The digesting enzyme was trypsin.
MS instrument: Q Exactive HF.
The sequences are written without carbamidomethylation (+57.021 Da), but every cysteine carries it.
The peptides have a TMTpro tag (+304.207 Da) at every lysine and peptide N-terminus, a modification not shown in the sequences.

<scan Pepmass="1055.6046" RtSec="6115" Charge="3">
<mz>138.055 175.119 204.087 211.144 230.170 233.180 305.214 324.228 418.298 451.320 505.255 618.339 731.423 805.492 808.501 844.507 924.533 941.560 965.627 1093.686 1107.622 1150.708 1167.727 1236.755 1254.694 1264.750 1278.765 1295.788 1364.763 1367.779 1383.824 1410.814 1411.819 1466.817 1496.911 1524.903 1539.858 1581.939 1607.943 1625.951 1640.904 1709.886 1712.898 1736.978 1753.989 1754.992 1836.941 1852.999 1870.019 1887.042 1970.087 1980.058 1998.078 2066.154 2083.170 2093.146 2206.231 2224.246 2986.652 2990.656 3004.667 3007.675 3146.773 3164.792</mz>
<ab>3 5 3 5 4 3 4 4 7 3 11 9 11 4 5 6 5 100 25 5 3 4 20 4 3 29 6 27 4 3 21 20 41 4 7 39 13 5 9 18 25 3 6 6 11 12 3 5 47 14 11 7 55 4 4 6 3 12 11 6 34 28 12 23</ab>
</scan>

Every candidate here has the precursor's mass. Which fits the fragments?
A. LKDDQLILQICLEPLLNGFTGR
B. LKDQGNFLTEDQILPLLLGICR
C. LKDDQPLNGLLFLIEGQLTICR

LKDQGNFLTEDQILPLLLGICR, choice B.

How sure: almost certain
Annotated peaks: 941.560 -> y8, 1998.078 -> b12, 1870.019 -> b11, 1411.819 -> b7, 1524.903 -> b8, 1264.750 -> b6, 1295.788 -> y11, 965.627 -> b3, 1640.904 -> y14, 3164.792 -> parent, 1383.824 -> a7, 1167.727 -> y10, 1410.814 -> y12, 1625.951 -> b9, 1539.858 -> y13, 1754.992 -> b10, 2224.246 -> b14, 505.255 -> y4, 731.423 -> y6, 1970.087 -> a12, 1753.989 -> y15, 618.339 -> y5, 1607.943 -> b9-H2O, 1980.058 -> b12-H2O, 1496.911 -> a8, 418.298 -> b1, 1278.765 -> y11-NH3, 2093.146 -> b13-H2O, 844.507 -> y7, 1736.978 -> b10-H2O, 1093.686 -> b4, 175.119 -> y1, 1852.999 -> b11-NH3, 211.144 -> internal-LP, 924.533 -> y8-NH3, 305.214 -> intact tag, 1236.755 -> a6, 1150.708 -> b5, 324.228 -> internal-ILP, 2206.231 -> b14-H2O